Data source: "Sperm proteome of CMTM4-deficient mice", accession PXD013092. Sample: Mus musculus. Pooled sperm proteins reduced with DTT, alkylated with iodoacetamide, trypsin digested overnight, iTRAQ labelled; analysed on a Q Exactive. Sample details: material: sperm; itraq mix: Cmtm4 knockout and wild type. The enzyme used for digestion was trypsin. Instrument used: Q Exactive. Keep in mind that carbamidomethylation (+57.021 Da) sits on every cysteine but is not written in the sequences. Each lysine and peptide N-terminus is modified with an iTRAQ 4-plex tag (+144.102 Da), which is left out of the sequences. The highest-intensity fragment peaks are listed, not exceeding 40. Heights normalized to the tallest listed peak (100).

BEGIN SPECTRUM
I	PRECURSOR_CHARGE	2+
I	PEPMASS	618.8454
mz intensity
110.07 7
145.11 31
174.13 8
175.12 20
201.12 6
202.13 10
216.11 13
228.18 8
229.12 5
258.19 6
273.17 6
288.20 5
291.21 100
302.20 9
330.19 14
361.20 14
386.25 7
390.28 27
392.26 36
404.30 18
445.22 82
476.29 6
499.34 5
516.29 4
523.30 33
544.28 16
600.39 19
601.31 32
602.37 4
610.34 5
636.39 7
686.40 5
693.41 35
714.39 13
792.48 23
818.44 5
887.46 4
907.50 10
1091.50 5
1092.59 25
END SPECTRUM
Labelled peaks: 291.21: y1 +K; 392.26: y2 +T; 523.30: y3 +M; 636.39: y4 +I; 693.41: y5 +G; 792.48: y6 +V; 907.50: y7 +D; 202.13: b1 +G; 330.19: b2 +Q; 445.22: b3 +D; 544.28: b4 +V; 601.31: b5 +G; 714.39: b6 +I; 174.13: a1; 302.20: a2; 516.29: a4; 686.40: a6; 610.34: parent-NH3^2+; 145.11: cleaved tag
Best match: GQDVGIMTK, probability 99%
PTMs: only the fixed ones | Formula: C47[13C]6H93N13[15N]2O16S | Precursor mass error: -2.0 ppm | Explained intensity: 69% | Bonds covered: 8 of 8 | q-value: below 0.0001 | Organism: Mus musculus